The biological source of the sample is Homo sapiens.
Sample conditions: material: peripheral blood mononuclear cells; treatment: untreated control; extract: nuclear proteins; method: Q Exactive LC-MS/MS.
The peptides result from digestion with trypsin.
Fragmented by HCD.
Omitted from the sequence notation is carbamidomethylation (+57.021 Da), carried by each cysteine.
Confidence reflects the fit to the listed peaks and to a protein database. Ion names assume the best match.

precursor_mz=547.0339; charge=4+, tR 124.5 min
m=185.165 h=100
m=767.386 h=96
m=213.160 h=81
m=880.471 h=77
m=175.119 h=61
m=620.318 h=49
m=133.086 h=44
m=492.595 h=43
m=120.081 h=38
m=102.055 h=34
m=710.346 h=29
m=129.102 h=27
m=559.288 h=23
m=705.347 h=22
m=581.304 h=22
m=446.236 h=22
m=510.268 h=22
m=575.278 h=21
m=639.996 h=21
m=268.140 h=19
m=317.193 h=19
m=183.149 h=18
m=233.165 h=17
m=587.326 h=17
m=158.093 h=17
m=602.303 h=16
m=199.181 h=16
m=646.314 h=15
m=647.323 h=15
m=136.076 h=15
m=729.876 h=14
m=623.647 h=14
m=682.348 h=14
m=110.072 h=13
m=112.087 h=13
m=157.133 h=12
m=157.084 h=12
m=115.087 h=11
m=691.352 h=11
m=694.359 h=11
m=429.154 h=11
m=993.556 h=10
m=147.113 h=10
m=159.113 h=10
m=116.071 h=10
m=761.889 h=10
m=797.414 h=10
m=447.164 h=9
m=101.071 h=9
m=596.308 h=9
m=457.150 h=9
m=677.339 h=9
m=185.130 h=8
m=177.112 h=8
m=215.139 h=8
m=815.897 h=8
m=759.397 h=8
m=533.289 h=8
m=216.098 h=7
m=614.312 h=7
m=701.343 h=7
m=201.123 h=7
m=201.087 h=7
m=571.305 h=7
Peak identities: 101.071 is imm. Q; 102.055 is imm. E; 112.087 is imm. R-NH3; 120.081 is imm. F; 158.093 is y1-NH3; 175.119 is y1; 268.140 is b2; 317.193 is y3; 446.236 is y4; 492.595 is y13+++; 510.268 is b4; 559.288 is y15+++; 575.278 is y5; 581.304 is b5; 596.308 is y10++; 602.303 is y16+++; 623.647 is b16+++; 639.996 is y17+++; 646.314 is y6; 647.323 is b17+++; 682.348 is a6; 694.359 is y12-NH3++; 705.347 is b12-NH3++; 710.346 is b6; 729.876 is y13-NH3++; 759.397 is y7; 761.889 is b13-NH3++; 797.414 is b14-NH3++
Candidates, best first:
1. (pyro)-QRLEAEAGRFRELAEEAAR (confidence 99%)
PTMs: cyclisation to pyroglutamate on the N-terminus | Theoretical neutral mass: 2184.1036 Da | Precursor mass error: +1.3 ppm | Intensity explained: 42% | Protein match: Plectin (PLEC, Q15149) | Organism: Homo sapiens